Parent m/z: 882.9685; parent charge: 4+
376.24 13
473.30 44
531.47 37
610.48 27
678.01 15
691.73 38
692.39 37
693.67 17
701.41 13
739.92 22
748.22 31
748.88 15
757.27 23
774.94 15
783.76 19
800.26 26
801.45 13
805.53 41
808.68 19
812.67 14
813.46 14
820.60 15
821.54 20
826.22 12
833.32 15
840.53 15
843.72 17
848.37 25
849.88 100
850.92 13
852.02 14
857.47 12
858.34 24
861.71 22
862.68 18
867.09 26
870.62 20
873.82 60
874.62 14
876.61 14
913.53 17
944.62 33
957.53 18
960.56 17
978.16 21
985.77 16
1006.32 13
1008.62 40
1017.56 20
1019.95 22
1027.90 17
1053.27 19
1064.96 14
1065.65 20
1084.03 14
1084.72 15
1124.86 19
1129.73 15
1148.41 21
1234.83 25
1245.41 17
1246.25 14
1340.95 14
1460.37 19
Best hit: [TMT6plex]-K[TMT6plex]VYPDTGYINYDQLEENASLFHPK[TMT6plex]
Confidence: 99%
PTMs: a TMT 6/10/11-plex tag on the N-terminus, a TMT 6/10/11-plex tag on K1 and a TMT 6/10/11-plex tag on K24
Molecular formula: C154[13C]12H249N34[15N]3O47
Theoretical neutral mass: 3527.8545 Da
Explained intensity: 39%
Bond coverage: 13 of 23
From protein: Serine hydroxymethyltransferase (Shmt1, Q6TXG7)
Protein's organism: Rattus norvegicus
Cleavage: one end was not made by the enzyme
Identified fragments: 849.88 [b3], 473.30 [y2], 805.53 [b10(2+)], 1008.62 [b13(2+)], 691.73 [b8(2+)], 531.47 [b5(2+)], 944.62 [b12(2+)], 610.48 [y3], 1234.83 [y19(2+)], 870.62 [y5], 821.54 [y12(2+) or a3], 1017.56 [y15(2+)], 1460.37 [b21(2+)], 957.53 [y6], 960.56 [y14(2+)], 1129.73 [b15(2+)], 1340.95 [y21(2+)], 376.24 [y1], 850.92 [b3 isotope]

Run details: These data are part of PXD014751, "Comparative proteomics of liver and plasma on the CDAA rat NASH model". Taxon: Rattus norvegicus. The digest was prepared with trypsin. The spectra come from Orbitrap Fusion Lumos, and fragmentation was by CID. Fragment tolerance: 0.5 m/z.